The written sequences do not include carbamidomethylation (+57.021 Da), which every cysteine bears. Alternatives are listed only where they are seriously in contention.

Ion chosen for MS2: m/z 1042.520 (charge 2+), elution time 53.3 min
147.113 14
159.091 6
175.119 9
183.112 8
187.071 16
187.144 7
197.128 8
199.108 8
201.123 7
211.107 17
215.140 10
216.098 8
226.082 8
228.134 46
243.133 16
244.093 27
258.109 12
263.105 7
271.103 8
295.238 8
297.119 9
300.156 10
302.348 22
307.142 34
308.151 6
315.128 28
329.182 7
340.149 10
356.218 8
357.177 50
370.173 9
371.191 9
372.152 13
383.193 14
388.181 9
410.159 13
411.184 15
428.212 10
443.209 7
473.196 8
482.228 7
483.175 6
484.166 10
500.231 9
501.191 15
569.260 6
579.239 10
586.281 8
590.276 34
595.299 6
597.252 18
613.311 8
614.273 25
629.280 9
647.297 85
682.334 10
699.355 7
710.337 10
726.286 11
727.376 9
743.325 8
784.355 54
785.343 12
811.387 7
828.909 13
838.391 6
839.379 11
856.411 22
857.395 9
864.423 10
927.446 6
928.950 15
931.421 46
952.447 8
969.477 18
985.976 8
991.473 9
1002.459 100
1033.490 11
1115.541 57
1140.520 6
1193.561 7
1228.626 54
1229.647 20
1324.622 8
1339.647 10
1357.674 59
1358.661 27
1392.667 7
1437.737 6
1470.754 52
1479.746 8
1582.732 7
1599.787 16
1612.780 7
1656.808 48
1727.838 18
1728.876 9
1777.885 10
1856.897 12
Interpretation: INEAGELELIAFHGPWCK [0.99]
Modifications: only the fixed ones | Calculated monoisotopic mass: 2083.0197 Da | Bond coverage: 16 of 17 | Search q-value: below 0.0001 | Observed mass: 2083.025 Da | Stretches of unproven order: P15-W16
Fragment annotation: 147.113 [y1 +K], 307.142 [y2 +C], 590.276 [y4 +PW], 647.297 [y5 +G], 784.355 [y6 +H], 931.421 [y7 +F], 1002.459 [y8 +A], 1115.541 [y9 +I], 1228.626 [y10 +L], 1357.674 [y11 +E], 1470.754 [y12 +L], 1599.787 [y13 +E], 1656.808 [y14 +G], 828.909 [y14++], 1727.838 [y15 +A], 864.423 [y15++], 1856.897 [y16 +E], 928.950 [y16++], 985.976 [y17++ +N], 228.134 [b2 +IN], 357.177 [b3 +E], 428.212 [b4 +A], 614.273 [b6 +GE], 856.411 [b8 +LE], 969.477 [b9 +L], 1437.737 [b13], 1777.885 [b16 +GPW], 1339.647 [y11-H2O], 211.107 [b2-NH3], 340.149 [b3-NH3], 411.184 [b4-NH3], 597.252 [b6-NH3], 710.337 [b7-NH3], 838.391 [b8-H2O], 839.379 [b8-NH3], 952.447 [b9-NH3], 329.182 [a3], 586.281 [a6], 187.071 [int. GE], 215.140 [int. EL-CO], 216.098 [int. NE-CO], 226.082 [int. NE-H2O], 243.133 [int. EL], 244.093 [int. NE], 258.109 [int. EAG], 297.119 [int. NEA-H2O], 300.156 [int. GEL], 315.128 [int. NEA], 356.218 [int. LEL], 371.191 [int. AGEL], 372.152 [int. NEAG], 501.191 [int. GPWC], 159.091 [imm(W)]

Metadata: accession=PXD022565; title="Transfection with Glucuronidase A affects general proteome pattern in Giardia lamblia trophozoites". Organism of origin: Giardia duodenalis assemblage B. Sample details: strain: WBC6; material: trophozoites; genotype: wild type (untransfected); medium: modified TYI-S-33. The peptides result from digestion with trypsin. Mass spectrometer Q Exactive HF, fragmentation HCD.